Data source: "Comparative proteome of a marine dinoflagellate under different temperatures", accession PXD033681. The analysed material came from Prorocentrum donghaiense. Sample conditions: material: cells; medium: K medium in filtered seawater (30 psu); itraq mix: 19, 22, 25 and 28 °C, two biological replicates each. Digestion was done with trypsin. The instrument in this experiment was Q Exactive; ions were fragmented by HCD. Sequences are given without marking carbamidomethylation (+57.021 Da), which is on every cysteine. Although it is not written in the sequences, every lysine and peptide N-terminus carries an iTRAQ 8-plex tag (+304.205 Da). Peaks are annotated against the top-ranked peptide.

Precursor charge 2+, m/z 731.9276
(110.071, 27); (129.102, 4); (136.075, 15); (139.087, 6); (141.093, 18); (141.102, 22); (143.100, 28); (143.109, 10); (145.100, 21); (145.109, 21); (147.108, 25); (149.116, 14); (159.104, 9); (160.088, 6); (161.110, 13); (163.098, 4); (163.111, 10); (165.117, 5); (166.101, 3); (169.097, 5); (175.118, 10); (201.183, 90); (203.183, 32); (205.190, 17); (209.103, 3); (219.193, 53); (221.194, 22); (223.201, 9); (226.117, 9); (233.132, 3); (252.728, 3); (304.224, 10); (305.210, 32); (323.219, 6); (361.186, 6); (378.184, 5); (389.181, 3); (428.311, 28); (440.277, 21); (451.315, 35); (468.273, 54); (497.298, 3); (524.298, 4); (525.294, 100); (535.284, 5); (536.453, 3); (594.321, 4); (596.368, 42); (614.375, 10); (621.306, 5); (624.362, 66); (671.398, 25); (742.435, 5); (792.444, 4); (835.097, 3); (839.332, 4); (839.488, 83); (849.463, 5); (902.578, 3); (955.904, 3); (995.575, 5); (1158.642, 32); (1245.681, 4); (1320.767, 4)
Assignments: {"immonium Y": 136.075, "internal PA-CO": 141.102, "internal PA": 169.097, "internal PAG": 226.117, "intact tag": 305.210, "internal PAGY": 389.181, "a_1": 440.277, "y_1": 451.315, "b_1": 468.273, "a_2": 497.298, "b_2": 525.294, "a_3": 596.368, "y_2": 614.375, "b_3": 624.362, "y_3": 671.398, "y_4": 742.435, "b_5": 792.444, "y_5": 839.488, "b_6": 849.463, "y_7": 995.575}
Possible identities: {"YGVPAGYK": "99%"}
Calculated monoisotopic mass: 1461.8441 Da; Intensity explained: 48%; Backbone bonds with an ion: 7 of 7; Source protein: Large ribosomal subunit protein uL18 C-terminal eukaryotes domain-containing protein (PCOR1329_LOCUS50617, A0ABN9UQ73); Measured neutral mass: 1461.841 Da